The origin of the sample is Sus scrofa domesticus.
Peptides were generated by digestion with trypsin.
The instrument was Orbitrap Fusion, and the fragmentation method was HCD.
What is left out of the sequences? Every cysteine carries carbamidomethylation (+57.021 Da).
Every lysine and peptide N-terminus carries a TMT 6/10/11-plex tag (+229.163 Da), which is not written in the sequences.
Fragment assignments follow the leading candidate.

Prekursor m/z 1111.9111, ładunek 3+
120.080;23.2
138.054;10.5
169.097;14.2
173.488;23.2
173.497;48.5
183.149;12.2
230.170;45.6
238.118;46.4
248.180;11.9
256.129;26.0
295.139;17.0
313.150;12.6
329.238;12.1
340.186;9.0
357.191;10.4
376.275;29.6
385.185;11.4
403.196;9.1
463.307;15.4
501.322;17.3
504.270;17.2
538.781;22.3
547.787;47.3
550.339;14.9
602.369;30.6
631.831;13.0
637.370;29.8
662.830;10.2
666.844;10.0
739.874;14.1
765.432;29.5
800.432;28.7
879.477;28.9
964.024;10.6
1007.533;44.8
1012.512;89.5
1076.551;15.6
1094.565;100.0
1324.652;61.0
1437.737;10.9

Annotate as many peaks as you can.
120.080 (imm. F), 169.097 (internal-PA), 230.170 (tag ion), 238.118 (internal-SPA-H2O), 256.129 (internal-SPA), 295.139 (internal-QSP-H2O), 313.150 (internal-QSP), 329.238 (b1), 376.275 (y1), 403.196 (internal-PASF), 463.307 (y2), 501.322 (b3), 550.339 (y3), 602.369 (b4), 637.370 (y4), 662.830 (y10²⁺), 765.432 (b5), 800.432 (y5), 879.477 (b6), 1007.533 (b7), 1012.512 (y7), 1076.551 (b8-H2O), 1094.565 (b8), 1324.652 (y10), 1437.737 (y11)

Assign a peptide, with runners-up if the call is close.
- VTATYNQSPASFLSSILPSQPDYSSSK - 0.99

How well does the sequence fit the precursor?
Compared with the calculated m/z (1111.9133), the error amounts to -2.0 ppm.

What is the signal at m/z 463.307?
m/z 463.307: y2, the last 2 residues (SK), charge 1+.